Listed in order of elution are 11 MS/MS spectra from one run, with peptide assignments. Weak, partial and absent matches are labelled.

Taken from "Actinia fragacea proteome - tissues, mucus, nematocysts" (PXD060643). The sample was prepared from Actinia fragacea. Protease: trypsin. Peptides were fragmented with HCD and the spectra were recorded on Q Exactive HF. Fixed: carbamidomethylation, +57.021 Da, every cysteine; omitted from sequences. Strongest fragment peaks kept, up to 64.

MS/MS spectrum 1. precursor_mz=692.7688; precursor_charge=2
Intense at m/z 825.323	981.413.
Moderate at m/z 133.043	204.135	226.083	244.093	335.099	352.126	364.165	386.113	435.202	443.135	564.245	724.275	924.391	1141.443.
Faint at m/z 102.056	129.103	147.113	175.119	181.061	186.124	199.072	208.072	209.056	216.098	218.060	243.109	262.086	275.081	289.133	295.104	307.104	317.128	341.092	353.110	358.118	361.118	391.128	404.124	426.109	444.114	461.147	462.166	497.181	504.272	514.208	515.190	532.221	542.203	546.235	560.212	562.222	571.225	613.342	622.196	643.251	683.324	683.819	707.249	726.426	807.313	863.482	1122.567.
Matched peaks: no ion series assigned
Putative IDs: not identified

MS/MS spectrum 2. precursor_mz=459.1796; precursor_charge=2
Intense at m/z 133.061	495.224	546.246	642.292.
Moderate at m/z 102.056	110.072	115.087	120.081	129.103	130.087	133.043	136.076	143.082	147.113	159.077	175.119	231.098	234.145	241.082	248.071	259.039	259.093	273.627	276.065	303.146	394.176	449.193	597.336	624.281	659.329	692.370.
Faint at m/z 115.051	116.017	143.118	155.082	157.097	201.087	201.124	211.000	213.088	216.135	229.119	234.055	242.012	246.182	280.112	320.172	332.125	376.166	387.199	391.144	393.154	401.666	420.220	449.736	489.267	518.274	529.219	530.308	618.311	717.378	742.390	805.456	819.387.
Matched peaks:
147.113 → y1+ +K
234.145 → y2+ +S
394.176 → y3+ +C
495.224 → y4+ +T
642.292 → y5+ +F
401.666 → y6++ +C
276.065 → b2+ +DC
129.103 → y1-H2O+
130.087 → y1-NH3+
216.135 → y2-H2O+
376.166 → y3-H2O+
624.281 → y5-H2O+
393.154 → y6-NH3++
248.071 → a2+
120.081 → immonium F
133.043 → immonium C(cam)
Putative IDs:
1) DCFTCSK [98%]
Modifications: only the fixed ones
Monoisotopic mass: 916.3419 Da
Backbone bonds with an ion: 6 of 6
From protein: Testin-like (LOC116301241, A0A6P8IHD7)
Order not fixed by the main ion series: none

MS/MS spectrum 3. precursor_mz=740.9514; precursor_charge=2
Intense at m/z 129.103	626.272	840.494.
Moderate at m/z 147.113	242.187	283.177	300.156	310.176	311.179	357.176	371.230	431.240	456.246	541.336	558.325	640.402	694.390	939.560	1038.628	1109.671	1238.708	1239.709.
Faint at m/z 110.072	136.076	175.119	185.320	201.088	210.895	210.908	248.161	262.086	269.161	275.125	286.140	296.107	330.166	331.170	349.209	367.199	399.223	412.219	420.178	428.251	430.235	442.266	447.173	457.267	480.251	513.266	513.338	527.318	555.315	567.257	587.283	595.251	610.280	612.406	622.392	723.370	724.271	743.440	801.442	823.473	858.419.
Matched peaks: no ion series assigned
Putative IDs: no peptide assigned

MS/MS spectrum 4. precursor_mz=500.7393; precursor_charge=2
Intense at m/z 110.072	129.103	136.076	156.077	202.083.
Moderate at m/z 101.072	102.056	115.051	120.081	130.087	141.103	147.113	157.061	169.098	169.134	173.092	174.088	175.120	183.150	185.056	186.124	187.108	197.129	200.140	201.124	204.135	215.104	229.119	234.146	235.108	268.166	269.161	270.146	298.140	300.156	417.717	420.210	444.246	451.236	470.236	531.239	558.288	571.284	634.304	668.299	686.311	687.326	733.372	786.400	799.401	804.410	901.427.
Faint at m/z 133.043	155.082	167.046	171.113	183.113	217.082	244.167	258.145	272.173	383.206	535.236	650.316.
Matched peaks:
147.113 → y1+ +K
204.135 → y2+ +G
470.236 → y4+ +HE
686.311 → y6+ +SE
186.124 → b2+ +GK
531.239 → b5+ +ESE
668.299 → b6+ +H
129.103 → y1-H2O+
130.087 → y1-NH3+
187.108 → y2-NH3+
169.098 → b2-NH3+
298.140 → b3-NH3+
102.056 → immonium E
110.072 → immonium H
Putative IDs:
1) GKESEHEGK [90%]
Modifications: none
Monoisotopic mass: 999.4621 Da
Backbone bonds with an ion: 6 of 8
From protein: Xyloside xylosyltransferase 1-like (LOC116304657, A0A6P8ITK0)
Order not fixed by the main ion series: G1-K2, S4-E5

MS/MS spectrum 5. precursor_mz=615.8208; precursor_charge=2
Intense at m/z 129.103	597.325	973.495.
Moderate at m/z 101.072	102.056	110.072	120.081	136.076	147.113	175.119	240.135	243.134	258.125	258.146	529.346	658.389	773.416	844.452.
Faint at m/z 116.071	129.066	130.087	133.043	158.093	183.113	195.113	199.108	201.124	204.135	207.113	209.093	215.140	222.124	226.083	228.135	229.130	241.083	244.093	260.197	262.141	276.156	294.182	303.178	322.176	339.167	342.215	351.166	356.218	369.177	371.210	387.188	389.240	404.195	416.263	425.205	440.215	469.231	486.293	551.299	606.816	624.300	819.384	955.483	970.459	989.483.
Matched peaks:
175.119 → y1+ +R
303.178 → y2+ +Q
416.263 → y3+ +L
529.346 → y4+ +L
658.389 → y5+ +E
773.416 → y6+ +D
844.452 → y7+ +A
973.495 → y8+ +E
551.299 → y9++ +K
258.146 → b2+ +EK
387.188 → b3+ +E
158.093 → y1-NH3+
955.483 → y8-H2O+
240.135 → b2-H2O+
369.177 → b3-H2O+
440.215 → b4-H2O+
102.056 → a1+
606.816 → p-H2O++
356.218 → int. ELL
101.072 → immonium Q
Putative IDs:
1) EKEADELLQR [99%]
Modifications: none
Monoisotopic mass: 1229.6252 Da
Backbone bonds with an ion: 9 of 9
From protein: Uncharacterized protein LOC116300486 (LOC116300486, A0A6P8IAN3)
Order not fixed by the main ion series: none

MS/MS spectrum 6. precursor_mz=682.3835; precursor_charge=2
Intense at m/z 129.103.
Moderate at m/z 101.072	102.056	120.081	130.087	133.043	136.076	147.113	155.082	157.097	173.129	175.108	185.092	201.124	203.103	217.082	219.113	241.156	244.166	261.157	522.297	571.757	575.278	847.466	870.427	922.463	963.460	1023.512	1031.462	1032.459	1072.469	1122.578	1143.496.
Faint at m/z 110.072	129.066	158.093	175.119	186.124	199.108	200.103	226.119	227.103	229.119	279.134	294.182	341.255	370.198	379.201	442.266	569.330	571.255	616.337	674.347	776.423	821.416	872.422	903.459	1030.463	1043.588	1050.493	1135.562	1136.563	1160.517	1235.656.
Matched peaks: no ion series assigned
Putative IDs: none found

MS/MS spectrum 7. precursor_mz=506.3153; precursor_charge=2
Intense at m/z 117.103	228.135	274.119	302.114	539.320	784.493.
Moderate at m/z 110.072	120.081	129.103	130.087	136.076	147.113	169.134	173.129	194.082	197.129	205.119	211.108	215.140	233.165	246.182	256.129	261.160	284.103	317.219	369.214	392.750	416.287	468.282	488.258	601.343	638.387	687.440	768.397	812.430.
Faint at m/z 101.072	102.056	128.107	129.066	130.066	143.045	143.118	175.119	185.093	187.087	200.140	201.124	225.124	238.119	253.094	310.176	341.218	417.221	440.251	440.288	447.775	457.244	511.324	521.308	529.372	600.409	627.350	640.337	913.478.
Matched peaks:
147.113 → y1+ +K
246.182 → y2+ +V
317.219 → y3+ +A
416.287 → y4+ +V
529.372 → y5+ +L
600.409 → y6+ +A
687.440 → y7+ +S
784.493 → y8+ +P
392.750 → y8++
228.135 → b2+ +VQ
129.103 → y1-H2O+
130.087 → y1-NH3+
447.775 → y9-H2O++
211.108 → b2-NH3+
200.140 → a2+
238.119 → int. PSA-H2O
256.129 → int. PSA
369.214 → int. PSAL
468.282 → int. PSALV
539.320 → int. PSALVA
101.072 → immonium Q
Putative IDs:
1) VQPSALVAVK [99%]
Modifications: none
Monoisotopic mass: 1010.6124 Da
Backbone bonds with an ion: 8 of 9
From protein: Chondroitin proteoglycan 4-like (LOC116300878, A0A6P8IG77)
Order not fixed by the main ion series: V1-Q2

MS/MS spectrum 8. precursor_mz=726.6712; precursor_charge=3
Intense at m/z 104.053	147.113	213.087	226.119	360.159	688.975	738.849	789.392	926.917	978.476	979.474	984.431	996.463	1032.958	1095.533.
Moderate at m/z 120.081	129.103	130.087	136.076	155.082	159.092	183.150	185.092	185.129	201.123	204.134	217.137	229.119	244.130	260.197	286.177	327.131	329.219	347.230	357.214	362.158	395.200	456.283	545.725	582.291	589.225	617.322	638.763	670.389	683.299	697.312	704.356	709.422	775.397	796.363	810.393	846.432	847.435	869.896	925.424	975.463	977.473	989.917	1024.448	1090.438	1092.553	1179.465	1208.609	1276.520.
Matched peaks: no ion series assigned
Putative IDs: unassigned

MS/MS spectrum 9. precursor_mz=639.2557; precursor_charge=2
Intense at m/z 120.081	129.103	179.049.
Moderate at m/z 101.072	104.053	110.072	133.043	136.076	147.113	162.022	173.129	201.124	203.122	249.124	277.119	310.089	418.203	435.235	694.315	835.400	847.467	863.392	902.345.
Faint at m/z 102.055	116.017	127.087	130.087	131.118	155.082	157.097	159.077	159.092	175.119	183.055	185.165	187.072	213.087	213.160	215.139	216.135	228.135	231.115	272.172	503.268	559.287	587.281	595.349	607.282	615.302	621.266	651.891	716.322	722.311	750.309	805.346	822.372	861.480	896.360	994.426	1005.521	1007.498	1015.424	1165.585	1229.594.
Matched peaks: no ion series assigned
Putative IDs: unidentified

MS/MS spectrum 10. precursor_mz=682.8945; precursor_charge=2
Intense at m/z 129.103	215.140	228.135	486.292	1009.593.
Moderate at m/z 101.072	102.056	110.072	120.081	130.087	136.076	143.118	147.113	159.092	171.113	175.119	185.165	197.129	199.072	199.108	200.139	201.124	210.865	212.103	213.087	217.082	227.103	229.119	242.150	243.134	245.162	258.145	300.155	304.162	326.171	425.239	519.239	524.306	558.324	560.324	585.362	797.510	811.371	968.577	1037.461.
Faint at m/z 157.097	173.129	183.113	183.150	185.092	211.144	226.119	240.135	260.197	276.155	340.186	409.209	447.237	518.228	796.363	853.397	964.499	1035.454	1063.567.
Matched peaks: no ion series assigned
Putative IDs: none found

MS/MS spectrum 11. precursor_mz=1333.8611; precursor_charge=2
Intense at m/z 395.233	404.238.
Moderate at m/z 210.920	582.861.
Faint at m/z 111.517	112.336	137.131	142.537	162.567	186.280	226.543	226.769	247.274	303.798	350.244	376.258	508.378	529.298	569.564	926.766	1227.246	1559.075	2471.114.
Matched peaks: no ion series assigned
Putative IDs: no peptide assigned